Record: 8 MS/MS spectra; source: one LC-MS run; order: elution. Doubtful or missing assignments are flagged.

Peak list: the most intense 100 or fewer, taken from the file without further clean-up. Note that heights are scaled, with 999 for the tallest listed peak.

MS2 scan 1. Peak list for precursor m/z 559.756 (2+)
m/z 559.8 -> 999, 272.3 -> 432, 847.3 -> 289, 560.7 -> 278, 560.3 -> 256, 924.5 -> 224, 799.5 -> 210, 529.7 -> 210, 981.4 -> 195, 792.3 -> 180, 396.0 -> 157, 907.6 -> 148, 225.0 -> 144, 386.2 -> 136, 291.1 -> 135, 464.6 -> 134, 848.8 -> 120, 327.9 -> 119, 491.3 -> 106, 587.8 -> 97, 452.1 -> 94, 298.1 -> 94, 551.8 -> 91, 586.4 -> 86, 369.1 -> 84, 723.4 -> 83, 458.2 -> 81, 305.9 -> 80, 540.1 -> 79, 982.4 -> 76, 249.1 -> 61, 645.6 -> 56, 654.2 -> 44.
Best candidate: HGNSHQGEPR [fairly confident]
Monoisotopic mass: 1117.5013 Da; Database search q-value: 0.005; Precursor neutral mass: 1117.497 Da
Peak labels: 272.3 y2, 291.1 b3-H2O, 396.0 b4, 458.2 y4, 491.3 y9^2, 586.4 y5, 723.4 y6, 847.3 b8, 924.5 y8, 981.4 y9, 982.4 y9 M+1

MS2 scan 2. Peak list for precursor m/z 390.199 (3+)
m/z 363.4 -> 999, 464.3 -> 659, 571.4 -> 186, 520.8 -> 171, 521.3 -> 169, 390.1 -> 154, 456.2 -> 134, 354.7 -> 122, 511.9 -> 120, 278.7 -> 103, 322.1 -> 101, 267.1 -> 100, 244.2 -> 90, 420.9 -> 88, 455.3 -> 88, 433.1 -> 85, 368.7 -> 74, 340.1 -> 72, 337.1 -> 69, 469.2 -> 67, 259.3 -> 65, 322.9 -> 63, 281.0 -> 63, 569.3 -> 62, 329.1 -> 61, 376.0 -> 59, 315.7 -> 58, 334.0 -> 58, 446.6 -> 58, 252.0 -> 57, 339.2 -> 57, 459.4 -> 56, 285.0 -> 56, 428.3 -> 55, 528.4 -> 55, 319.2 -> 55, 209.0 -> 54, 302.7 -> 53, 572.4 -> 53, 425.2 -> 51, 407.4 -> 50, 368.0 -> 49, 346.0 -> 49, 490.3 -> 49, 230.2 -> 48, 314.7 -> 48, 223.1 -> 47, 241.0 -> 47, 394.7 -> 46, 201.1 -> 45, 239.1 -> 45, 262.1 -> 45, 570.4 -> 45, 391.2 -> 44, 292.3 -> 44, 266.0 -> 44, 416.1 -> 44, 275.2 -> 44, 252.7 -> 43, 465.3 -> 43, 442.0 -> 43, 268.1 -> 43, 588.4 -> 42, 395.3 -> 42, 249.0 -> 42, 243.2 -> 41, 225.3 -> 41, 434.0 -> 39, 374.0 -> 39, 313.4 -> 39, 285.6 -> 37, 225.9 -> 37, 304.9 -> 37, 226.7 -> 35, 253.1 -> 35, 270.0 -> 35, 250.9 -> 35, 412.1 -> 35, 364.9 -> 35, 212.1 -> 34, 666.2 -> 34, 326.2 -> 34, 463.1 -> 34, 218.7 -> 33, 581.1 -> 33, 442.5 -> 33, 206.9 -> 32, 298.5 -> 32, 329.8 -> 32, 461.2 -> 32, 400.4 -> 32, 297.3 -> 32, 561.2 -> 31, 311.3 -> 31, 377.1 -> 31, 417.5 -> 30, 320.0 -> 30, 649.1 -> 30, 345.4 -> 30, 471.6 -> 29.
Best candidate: GALSDHEQRR [fairly confident]
Monoisotopic mass: 1167.5745 Da; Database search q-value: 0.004; Precursor neutral mass: 1167.575 Da
Peak labels: 329.1 b4, 363.4 y5^2, 420.9 y6^2, 455.3 y7-H2O^2, 464.3 y7^2, 511.9 y8-H2O^2, 520.8 y8^2, 588.4 y4

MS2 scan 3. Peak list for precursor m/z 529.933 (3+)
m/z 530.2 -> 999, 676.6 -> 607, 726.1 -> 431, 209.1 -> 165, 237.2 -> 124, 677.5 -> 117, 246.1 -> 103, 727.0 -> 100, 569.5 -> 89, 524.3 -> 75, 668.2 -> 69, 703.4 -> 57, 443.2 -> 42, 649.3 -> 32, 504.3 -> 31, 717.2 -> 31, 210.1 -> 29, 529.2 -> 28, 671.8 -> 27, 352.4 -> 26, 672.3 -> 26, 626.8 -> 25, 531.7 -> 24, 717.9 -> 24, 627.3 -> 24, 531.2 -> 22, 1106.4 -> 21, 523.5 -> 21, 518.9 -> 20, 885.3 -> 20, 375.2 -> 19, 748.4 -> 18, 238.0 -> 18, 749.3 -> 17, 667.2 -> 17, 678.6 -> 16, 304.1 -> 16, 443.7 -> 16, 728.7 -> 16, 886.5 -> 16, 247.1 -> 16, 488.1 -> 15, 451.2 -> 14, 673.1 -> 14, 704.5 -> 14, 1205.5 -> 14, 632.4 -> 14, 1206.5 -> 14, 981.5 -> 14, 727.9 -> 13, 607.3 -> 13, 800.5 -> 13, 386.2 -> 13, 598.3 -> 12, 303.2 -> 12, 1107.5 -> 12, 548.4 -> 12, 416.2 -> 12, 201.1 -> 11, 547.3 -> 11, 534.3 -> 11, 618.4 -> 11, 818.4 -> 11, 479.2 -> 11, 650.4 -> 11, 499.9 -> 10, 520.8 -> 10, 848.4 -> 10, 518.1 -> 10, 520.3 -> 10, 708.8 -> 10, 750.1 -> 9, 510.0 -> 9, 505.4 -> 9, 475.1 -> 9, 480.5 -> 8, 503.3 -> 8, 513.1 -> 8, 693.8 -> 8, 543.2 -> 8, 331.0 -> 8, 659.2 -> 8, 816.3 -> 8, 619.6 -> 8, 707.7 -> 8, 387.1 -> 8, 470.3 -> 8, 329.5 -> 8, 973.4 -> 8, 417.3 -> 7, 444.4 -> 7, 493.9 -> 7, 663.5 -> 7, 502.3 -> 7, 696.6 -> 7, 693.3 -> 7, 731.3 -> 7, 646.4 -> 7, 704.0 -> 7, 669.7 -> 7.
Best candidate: HVVDRYDAKEEAR [confident]
Monoisotopic mass: 1586.7801 Da; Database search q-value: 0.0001; Precursor neutral mass: 1586.777 Da
Peak labels: 209.1 a2, 237.2 b2, 246.1 y2, 352.4 y6^2, 375.2 y3, 443.2 b7^2, 451.2 b4, 504.3 y4, 505.4 y4 M+1, 524.3 parent-H2O^3, 569.5 y9^2, 626.8 y10^2, 632.4 y5, 668.2 y11-NH3^2, 671.8 b11^2, 676.6 y11^2, 703.4 y6, 726.1 y12^2, 885.3 b7, 981.5 y8

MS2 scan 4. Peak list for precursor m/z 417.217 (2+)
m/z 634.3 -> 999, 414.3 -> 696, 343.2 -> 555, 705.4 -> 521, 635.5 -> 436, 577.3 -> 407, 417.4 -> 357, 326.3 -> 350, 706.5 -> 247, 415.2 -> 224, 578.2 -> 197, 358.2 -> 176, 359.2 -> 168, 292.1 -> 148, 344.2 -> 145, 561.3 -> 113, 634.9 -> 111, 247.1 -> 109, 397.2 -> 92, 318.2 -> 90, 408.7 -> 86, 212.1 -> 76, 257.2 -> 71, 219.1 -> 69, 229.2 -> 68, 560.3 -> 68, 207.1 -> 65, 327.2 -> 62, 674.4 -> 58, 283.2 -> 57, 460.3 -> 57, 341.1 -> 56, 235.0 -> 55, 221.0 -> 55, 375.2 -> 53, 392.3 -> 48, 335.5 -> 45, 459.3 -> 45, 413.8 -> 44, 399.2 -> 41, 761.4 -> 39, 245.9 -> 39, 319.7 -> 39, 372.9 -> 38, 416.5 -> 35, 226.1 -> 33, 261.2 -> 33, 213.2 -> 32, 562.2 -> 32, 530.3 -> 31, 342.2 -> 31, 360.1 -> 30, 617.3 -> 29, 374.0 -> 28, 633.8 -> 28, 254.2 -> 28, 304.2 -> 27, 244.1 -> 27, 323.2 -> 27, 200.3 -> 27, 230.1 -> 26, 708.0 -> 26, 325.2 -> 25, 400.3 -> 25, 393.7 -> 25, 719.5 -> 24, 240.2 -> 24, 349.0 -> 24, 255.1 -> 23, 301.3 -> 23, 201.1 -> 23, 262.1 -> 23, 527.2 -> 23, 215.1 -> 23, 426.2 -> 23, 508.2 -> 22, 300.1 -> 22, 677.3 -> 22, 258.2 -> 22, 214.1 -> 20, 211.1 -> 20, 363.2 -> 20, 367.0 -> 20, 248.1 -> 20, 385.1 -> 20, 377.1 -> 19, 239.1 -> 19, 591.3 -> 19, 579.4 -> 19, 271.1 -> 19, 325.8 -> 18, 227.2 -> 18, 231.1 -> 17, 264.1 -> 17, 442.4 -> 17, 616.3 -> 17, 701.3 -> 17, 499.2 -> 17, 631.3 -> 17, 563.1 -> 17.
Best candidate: unknown
Precursor neutral mass: 832.419 Da

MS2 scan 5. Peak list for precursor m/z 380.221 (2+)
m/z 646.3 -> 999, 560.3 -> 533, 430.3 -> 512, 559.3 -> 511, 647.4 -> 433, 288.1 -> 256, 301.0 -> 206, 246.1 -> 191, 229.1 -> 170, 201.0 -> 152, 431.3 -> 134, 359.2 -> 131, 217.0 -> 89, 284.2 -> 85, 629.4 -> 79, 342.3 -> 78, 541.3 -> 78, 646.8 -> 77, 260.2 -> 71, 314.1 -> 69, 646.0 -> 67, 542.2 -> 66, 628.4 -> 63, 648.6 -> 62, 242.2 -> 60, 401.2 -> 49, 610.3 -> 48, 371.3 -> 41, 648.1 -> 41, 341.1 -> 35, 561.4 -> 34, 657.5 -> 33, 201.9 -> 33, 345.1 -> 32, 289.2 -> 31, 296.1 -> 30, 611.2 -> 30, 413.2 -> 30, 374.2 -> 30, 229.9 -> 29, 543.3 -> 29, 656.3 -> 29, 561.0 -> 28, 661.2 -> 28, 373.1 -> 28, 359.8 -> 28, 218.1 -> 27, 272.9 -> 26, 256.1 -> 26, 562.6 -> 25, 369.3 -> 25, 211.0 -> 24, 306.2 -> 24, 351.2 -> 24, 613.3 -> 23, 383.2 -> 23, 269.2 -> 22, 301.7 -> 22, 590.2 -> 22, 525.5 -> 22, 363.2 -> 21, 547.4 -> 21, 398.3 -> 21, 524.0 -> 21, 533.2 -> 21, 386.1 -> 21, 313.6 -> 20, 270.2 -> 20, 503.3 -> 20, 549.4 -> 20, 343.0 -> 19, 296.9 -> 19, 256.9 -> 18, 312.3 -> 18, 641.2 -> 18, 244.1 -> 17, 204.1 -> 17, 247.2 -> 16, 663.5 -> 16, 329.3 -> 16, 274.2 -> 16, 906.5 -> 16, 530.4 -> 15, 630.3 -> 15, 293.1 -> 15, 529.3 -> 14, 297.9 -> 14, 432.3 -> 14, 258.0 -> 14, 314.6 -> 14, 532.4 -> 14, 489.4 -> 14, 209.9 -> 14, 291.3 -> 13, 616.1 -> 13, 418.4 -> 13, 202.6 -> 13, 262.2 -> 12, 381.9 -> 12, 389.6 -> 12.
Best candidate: LSEAIAR [leaning]; or ISEAIAR [doubtful]
Leucine and isoleucine cannot be told apart here.
Precursor neutral mass: 758.427 Da
Peak labels under the best match: 201.0 b2, 229.1 y2-NH3, 246.1 y2, 359.2 y3, 383.2 b4-H2O, 401.2 b4, 430.3 y4, 431.3 y4 M+1, 541.3 y5-H2O, 559.3 y5, 628.4 y6-H2O, 646.3 y6

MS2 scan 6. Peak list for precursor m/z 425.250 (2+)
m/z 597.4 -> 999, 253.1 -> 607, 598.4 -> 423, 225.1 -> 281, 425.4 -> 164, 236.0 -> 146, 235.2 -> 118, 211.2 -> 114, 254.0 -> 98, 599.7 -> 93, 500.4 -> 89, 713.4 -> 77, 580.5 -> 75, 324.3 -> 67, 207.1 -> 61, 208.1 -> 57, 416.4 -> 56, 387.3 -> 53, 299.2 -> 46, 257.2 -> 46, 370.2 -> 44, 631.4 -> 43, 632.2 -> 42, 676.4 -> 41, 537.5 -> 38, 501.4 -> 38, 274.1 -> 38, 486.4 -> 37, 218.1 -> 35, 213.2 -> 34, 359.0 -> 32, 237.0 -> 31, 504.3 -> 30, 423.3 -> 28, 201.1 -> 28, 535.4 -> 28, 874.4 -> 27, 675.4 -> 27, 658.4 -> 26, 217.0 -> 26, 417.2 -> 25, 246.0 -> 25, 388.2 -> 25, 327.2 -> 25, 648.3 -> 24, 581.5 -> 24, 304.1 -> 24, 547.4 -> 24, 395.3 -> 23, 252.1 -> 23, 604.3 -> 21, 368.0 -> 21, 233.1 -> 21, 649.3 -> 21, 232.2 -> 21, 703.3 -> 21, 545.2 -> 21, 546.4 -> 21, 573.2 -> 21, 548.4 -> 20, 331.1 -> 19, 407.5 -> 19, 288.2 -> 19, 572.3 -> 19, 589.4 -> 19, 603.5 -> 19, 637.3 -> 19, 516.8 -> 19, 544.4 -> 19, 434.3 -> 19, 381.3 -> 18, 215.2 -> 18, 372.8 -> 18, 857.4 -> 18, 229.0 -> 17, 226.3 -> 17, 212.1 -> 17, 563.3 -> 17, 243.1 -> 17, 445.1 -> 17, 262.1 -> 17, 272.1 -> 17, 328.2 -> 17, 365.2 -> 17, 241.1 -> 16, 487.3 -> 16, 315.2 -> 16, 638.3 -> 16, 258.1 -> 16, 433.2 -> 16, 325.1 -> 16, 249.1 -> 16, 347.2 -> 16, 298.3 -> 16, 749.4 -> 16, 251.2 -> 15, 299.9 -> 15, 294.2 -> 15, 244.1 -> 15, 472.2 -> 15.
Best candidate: DHPLIVR [fairly confident]
Monoisotopic mass: 848.4868 Da; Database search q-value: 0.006; Precursor neutral mass: 848.485 Da
Peak labels: 225.1 a2, 235.2 b2-H2O, 236.0 b2-NH3, 253.1 b2, 257.2 y2-NH3, 274.1 y2, 370.2 y3-NH3, 387.3 y3, 500.4 y4, 501.4 y4 M+1, 597.4 y5, 598.4 y5 M+1, 675.4 b6

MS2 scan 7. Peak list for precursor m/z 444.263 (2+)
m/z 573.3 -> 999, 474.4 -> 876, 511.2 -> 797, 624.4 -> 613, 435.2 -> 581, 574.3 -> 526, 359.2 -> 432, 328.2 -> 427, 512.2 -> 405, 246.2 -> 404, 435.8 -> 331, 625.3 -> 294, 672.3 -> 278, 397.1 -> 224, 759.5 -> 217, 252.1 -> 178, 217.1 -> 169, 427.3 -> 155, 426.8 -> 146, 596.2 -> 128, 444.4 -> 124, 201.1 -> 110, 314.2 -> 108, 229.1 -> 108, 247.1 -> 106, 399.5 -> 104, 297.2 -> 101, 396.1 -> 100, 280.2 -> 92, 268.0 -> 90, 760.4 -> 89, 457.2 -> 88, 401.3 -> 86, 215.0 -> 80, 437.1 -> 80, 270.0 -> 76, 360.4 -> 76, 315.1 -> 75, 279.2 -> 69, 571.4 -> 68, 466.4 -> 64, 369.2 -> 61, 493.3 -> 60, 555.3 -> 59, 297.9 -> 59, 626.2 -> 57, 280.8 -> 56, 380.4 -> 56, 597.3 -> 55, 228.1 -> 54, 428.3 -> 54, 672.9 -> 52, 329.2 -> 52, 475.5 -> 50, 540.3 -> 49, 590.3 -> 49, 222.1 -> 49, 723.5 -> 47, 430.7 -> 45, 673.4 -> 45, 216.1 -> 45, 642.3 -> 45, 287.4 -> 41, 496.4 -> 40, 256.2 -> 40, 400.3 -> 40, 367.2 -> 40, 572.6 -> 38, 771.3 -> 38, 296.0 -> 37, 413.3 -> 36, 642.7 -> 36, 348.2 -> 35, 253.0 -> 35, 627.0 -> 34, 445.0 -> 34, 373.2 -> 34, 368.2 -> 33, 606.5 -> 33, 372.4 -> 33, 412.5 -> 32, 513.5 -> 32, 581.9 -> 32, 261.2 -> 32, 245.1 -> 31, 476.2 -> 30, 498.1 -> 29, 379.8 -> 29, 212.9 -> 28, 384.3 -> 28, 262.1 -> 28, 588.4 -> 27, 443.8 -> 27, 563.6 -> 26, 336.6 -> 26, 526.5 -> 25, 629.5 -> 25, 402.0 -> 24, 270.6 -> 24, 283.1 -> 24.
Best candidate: QSVVDLVK [fairly confident]
Monoisotopic mass: 886.5124 Da; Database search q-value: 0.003; Precursor neutral mass: 886.511 Da
Peak labels: 246.2 y2, 297.2 b3-H2O, 359.2 y3, 360.4 y3 M+1, 396.1 b4-H2O, 397.1 b4-NH3, 435.2 parent-H2O^2, 457.2 y4-NH3, 474.4 y4, 475.5 y4 M+1, 511.2 b5-H2O, 573.3 y5, 624.4 b6-H2O, 642.3 b6, 672.3 y6, 759.5 y7, 760.4 y7 M+1

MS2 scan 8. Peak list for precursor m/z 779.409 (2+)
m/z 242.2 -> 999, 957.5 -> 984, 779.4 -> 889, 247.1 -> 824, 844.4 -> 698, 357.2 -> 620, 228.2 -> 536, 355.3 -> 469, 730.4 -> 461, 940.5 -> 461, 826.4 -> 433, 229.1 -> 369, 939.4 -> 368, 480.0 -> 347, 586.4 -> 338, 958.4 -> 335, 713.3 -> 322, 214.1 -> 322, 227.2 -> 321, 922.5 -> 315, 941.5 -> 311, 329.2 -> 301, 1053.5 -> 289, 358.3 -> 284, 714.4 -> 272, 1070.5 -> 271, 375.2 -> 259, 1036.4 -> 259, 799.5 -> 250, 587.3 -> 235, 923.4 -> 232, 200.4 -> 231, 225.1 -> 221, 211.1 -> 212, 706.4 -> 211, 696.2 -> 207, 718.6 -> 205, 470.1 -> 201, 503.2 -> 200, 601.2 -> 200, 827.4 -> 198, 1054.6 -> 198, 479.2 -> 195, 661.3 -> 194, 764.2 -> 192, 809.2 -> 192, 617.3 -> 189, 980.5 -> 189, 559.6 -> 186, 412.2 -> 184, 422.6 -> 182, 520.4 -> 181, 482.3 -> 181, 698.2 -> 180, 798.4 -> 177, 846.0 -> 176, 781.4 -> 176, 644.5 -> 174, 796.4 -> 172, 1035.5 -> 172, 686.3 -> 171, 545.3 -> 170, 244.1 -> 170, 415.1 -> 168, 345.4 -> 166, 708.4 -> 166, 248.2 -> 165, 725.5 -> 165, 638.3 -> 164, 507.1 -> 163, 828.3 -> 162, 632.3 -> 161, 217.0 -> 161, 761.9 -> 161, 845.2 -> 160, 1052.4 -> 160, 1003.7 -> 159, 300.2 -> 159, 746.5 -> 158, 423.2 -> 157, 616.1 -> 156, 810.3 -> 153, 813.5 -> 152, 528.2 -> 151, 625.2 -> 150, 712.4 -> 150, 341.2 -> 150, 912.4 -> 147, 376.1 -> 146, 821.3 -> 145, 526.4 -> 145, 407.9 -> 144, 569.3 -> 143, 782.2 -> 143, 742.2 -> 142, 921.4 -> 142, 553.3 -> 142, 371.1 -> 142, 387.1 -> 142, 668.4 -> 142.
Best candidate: unidentified
Precursor neutral mass: 1556.803 Da

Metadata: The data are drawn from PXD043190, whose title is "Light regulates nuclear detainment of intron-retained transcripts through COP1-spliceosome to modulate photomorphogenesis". Derived from Arabidopsis thaliana. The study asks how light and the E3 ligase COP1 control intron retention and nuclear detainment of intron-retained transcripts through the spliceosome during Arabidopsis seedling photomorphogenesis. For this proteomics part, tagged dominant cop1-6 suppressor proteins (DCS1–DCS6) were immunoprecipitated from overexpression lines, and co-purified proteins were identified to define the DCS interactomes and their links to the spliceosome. Experimental condition: genotype: DCS5 overexpression (YFP tag); treatment: immunoprecipitation bait DCS5 (YFP tag). The peptides come from proteins digested with trypsin. MS/MS on Orbitrap Fusion, fragmentation by HCD. Fragment m/z values are accurate only to about 0.5.